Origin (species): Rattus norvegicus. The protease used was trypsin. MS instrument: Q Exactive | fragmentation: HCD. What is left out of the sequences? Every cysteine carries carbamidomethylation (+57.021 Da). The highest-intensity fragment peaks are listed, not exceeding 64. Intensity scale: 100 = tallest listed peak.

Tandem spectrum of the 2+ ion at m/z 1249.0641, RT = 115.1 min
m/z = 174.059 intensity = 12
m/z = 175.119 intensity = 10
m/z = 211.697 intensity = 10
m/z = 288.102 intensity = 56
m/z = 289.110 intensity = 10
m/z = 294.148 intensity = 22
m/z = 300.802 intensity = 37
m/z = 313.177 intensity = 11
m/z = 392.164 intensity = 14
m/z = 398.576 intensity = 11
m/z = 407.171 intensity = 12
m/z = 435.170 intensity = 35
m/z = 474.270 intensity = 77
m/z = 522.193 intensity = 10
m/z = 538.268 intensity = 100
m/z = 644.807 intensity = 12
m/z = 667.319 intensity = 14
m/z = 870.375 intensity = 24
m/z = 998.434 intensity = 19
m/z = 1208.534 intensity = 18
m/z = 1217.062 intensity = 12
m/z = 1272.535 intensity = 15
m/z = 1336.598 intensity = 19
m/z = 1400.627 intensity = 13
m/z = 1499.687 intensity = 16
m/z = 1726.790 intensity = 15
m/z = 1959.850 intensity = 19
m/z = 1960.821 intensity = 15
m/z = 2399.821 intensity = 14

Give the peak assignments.
y2 +M[+15.9949]K 294.148; y4 +PF 538.268; y5 +E 667.319; y10 1272.535; y11 +Q 1400.627; y12 +V 1499.687; b1 +[+42.0106]-M 174.059; b2 +N 288.102; b3 +F 435.170; b4 +S 522.193; b7 +GKY 870.375; b8 +Q 998.434; b16 1959.850; y4-CH4SO 474.270; b10-NH3 1208.534; a3 407.171; p-CH4SO^2 1217.062; internal PFM[+15.9949] 392.164

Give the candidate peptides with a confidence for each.
* [+42.0106]-MNFSGKYQVQSQENFEPFM[+15.9949]K, 99%